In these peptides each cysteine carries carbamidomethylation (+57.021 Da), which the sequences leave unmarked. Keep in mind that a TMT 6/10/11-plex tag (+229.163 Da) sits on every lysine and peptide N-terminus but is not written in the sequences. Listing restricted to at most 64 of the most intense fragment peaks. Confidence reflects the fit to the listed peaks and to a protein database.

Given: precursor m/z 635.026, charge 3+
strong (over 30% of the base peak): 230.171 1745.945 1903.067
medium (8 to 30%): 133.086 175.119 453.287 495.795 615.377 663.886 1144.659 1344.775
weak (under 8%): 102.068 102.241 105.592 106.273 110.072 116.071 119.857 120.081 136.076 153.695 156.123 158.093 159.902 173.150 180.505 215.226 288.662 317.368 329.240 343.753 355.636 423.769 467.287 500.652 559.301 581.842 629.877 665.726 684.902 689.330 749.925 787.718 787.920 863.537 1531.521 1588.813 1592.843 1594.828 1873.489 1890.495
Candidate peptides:
* VKCSGPGLSPGMVR - 0.99
Mods: only the fixed ones
Theoretical neutral mass: 1902.0585 Da
Share of listed intensity explained: 51%
Bond coverage: 9 of 13
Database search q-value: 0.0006
From protein: Filamin-A (FLNA, P21333)
Location: 1451-1464
Species: Homo sapiens
Order taken from the database: P6-G7, L8-S9, P10-G11, M12-V13
Peak assignments: 175.119 (y1+); 559.301 (y5+); 787.920 (y13++); 329.240 (b1+); 343.753 (b2++); 423.769 (b3++); 467.287 (b4++); 495.795 (b5++); 1144.659 (b7+); 1344.775 (b9+); 749.925 (b11++); 158.093 (y1-NH3+); 663.886 (b9-H2O++); 1903.067 (precursor+); 230.171 (intact tag)

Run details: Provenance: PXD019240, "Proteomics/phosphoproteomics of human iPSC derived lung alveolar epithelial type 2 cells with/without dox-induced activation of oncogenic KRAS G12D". Source species: Homo sapiens. The proteins were cleaved with trypsin. Spectrometer: Q Exactive HF-X. The software merged each recognised isotope cluster into one peak at charge 1.